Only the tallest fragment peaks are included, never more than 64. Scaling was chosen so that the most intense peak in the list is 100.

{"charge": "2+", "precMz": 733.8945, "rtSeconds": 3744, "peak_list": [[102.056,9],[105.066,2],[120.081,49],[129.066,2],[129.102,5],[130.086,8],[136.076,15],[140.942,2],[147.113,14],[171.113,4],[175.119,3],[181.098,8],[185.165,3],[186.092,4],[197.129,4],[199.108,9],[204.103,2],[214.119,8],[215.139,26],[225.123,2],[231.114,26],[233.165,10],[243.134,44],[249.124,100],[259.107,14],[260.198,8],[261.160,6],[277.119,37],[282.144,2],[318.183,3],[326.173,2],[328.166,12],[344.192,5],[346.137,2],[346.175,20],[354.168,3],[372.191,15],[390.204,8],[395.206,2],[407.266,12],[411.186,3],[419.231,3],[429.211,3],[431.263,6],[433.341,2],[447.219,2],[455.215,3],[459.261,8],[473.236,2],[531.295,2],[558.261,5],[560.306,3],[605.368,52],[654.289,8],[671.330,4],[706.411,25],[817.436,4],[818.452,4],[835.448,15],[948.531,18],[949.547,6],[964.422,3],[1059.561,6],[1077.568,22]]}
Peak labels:
y1: 147.113
y2: 260.198
y3: 407.266
y5: 605.368
y6: 706.411
y7: 835.448
y8: 948.531
y9: 1077.568
b2: 277.119
b3: 390.204
y1-H2O: 129.102
y1-NH3: 130.086
y7-H2O: 817.436
y9-H2O: 1059.561
b2-H2O: 259.107
b3-H2O: 372.191
a1: 102.056
a2: 249.124
TP-CO internal: 171.113
TP-H2O internal: 181.098
TP internal: 199.108
LE-CO internal: 215.139
LE-H2O internal: 225.123
FL-CO internal: 233.165
LE internal: 243.134
FL internal: 261.160
PTF-H2O internal: 328.166
PTF internal: 346.175
PTFI internal: 459.261
imm(F): 120.081
Rank 1: EFLEIETPTFIK (0.99)
Formula: C70H107N13O21
Cleavages seen: 9 of 11
Protein: Aspartate--tRNA(Asp/Asn) ligase (aspS, S6A155)

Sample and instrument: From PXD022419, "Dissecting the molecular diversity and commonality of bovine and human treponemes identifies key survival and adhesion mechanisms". Conditions of this sample: organism: Treponema pedis; material: cell pellet. The enzyme used for digestion was trypsin. Measurements were performed with Q Exactive as the instrument.